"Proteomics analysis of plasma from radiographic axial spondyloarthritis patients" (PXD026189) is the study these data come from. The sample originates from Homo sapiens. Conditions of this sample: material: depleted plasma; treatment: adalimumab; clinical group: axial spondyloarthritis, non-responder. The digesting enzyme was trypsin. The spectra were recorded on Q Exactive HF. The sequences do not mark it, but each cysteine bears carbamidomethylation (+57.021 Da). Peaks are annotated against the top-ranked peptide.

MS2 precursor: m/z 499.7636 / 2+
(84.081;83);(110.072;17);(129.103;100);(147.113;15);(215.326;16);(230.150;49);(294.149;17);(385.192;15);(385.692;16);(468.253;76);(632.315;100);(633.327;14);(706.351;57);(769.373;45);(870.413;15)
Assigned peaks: 632.32 y5 | 769.37 y6 +H | 385.19 y6++ | 870.41 y7 +T | 230.15 b2 +KT | 84.08 Imm-K-NH3 | 110.07 Imm-H
Candidates, best first: {"KTHSLCPR": "90%"}
PTMs: only the fixed ones
Formula: C41H71N15O12S
Monoisotopic mass: 997.5127 Da
Matched intensity: 51%
Bonds covered: 3 of 7
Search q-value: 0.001
From protein: Apolipoprotein C-IV (APOC4, P55056)
Residues: 111-118
Organism: Homo sapiens
Neutral mass: 997.513 Da